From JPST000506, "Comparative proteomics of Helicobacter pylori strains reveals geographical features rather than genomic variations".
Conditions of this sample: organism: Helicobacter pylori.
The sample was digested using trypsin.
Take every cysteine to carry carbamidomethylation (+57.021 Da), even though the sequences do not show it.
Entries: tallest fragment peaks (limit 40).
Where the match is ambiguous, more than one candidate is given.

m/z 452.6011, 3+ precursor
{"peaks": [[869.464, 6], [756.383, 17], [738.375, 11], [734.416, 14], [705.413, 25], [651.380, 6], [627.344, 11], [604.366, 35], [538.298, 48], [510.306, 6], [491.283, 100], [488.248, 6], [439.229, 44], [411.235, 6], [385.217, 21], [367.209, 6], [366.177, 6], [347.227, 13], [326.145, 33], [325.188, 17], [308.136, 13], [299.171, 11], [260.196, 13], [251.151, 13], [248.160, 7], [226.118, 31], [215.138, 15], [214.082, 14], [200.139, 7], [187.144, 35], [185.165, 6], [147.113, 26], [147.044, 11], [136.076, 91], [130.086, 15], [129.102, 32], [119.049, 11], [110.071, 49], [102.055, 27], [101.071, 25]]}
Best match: TSHLVITIGSSIK, almost certain
Calculated mass: 1354.7820 Da; Precursor mass error: -0.4 ppm; Matched intensity: 61%; Cleavages seen: 9 of 12; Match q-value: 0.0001; Observed mass: 1354.781 Da
Assignments:
  147.113 y(1)+
  260.196 y(2)+
  347.227 y(3)+
  491.283 y(5)+
  604.366 y(6)+
  705.413 y(7)+
  326.145 b(3)+
  439.229 b(4)+
  538.298 b(5)+
  651.380 b(6)+
  129.102 y(1)-H2O+
  130.086 y(1)-NH3+
  308.136 b(3)-H2O+
  734.416 b(7)-H2O+
  411.235 a(4)+
  510.306 a(5)+
  187.144 internal-IT-CO
  215.138 internal-IT
  251.151 internal-HL
  110.071 imm(H)
Looks chimeric with: YPQVLEEIHTK/3 at m/z 452.91, with y(2)+ 248.160, y(3)+ 385.217, b(4)+ 488.248, y(5)+ 627.344, y(6)+ 756.383